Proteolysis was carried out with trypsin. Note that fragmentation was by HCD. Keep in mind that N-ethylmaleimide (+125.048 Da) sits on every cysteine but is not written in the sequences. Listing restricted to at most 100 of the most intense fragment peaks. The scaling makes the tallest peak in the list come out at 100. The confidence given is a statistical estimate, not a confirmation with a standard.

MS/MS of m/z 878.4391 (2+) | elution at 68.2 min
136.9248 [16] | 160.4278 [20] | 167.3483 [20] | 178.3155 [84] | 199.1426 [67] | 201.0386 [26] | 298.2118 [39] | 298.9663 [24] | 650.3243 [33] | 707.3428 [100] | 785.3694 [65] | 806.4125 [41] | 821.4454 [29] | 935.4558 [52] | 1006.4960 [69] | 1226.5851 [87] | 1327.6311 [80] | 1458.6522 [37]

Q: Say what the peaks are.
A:
| m/z | ion |
|---|---|
| 650.3243 | y6 |
| 707.3428 | y7 +G |
| 806.4125 | y8 +V |
| 935.4558 | y9 +E |
| 1006.4960 | y10 +A |
| 1226.5851 | y12 +GY |
| 1327.6311 | y13 +T |
| 1458.6522 | y14 +M |
| 199.1426 | b2 +VV |
| 298.2118 | b3 +V |

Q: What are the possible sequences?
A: VVVMTGYAEVGPFGSSR (99%)

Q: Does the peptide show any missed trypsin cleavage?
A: Zero.

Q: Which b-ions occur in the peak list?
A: b2 and b3.

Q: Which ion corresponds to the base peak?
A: The ion observed at m/z 707.3428 is y7. It represents the last 7 residues (GPFGSSR), charge 1+.

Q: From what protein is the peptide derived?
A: Fatty acid synthase subunit alpha (FAS1, A0A2Z6EZ44, Rhodotorula toruloides), residues 2070 to 2086 (not unique: other genes encoding it, 2).